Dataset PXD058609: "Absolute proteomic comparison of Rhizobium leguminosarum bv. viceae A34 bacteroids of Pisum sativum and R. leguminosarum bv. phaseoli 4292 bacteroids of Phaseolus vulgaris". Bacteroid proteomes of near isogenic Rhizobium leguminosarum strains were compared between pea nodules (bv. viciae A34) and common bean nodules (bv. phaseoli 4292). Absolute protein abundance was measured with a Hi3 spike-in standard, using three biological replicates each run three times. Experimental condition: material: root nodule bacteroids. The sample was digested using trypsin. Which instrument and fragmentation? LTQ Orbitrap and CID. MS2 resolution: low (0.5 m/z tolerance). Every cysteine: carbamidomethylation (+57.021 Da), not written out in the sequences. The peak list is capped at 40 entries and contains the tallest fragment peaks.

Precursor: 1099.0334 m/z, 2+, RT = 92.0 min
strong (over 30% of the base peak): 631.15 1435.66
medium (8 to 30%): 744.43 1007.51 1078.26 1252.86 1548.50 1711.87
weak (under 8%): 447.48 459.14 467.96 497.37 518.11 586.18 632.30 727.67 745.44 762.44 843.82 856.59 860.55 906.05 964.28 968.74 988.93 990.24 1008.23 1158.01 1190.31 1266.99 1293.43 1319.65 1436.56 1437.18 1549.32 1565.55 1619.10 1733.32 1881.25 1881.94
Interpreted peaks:
860.55  y8+
1007.51  y9+ +F
1435.66  y13+
1711.87  y15+ +YL
856.59  y15++
906.05  y16++ +V
1881.94  y17+ +A
762.44  b7+
631.15  b6-H2O+
744.43  b7-H2O+
1319.65  b12-H2O+
1436.56  y13+ 13C
Candidates, best first:
1. SIDAVYLPEMAFDLDAEAAR: 0.99
Modified residues: none | Molecular formula: C97H149N23O33S | Monoisotopic mass: 2196.0409 Da | Matched intensity: 63% | Observed mass: 2196.052 Da | Order taken from the database: S1-D3, Y6-L7, P8-A11, D13-R20